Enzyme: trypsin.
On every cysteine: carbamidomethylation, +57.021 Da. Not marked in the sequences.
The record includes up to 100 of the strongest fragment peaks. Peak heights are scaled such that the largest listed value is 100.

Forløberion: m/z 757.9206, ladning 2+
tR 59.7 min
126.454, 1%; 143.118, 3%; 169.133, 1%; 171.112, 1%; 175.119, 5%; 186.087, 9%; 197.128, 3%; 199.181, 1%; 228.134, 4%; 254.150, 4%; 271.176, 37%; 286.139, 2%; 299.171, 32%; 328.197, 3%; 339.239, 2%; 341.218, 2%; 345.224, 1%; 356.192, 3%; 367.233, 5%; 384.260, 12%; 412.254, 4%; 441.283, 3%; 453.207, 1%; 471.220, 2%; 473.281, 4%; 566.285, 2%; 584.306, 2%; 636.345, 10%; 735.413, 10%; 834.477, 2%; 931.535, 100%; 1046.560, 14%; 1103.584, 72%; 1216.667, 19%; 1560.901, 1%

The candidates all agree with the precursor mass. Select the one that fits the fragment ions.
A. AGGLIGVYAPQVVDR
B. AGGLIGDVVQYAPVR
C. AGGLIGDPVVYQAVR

The peptide is AGGLIGDPVVYQAVR (C).

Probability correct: 99%
Ions assigned: 143.118 [int(GL-CO)] | 169.133 [int(PV-CO)] | 171.112 [int(GL)] | 175.119 [y1] | 186.087 [b3] | 197.128 [int(PV)] | 228.134 [int(GGL)] | 271.176 [a4] | 286.139 [int(IGD)] | 299.171 [b4] | 328.197 [y3-NH3] | 341.218 [int(GGLI)] | 345.224 [y3] | 384.260 [a5] | 412.254 [b5] | 473.281 [y4] | 584.306 [b7] | 636.345 [y5] | 735.413 [y6] | 834.477 [y7] | 931.535 [y8] | 1046.560 [y9] | 1103.584 [y10] | 1216.667 [y11]